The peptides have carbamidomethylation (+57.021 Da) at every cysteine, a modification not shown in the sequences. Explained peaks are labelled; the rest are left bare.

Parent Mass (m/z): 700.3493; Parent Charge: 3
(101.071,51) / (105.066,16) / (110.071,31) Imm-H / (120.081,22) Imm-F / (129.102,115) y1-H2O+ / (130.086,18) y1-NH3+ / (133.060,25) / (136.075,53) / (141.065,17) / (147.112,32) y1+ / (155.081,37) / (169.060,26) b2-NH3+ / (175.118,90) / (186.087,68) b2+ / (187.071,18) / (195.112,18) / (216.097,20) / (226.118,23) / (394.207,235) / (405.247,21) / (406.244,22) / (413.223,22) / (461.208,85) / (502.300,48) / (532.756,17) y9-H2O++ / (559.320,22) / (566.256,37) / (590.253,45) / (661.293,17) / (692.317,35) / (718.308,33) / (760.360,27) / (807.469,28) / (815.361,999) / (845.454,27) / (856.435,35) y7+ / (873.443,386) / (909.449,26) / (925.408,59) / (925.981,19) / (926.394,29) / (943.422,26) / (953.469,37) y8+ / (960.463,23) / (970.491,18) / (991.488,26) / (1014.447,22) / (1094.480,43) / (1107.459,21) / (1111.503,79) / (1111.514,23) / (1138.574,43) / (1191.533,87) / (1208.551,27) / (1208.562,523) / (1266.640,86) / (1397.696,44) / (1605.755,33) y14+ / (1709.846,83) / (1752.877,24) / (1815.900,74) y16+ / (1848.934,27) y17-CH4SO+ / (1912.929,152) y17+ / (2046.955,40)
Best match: ANPPITHLGDEPKEFSM[+15.9949]AK selected as M+1
Probability correct: 65%
Precursor neutral mass: 2098.026 Da (M+1 peak)

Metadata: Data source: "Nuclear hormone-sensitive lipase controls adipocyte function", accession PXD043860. Taxonomy: Homo sapiens. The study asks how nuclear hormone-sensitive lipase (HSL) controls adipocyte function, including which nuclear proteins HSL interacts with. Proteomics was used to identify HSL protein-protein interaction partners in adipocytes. Proteins were proteolysed with trypsin. Run on Q Exactive. Where isotope peaks gave a fragment's charge, it was converted to its singly charged m/z.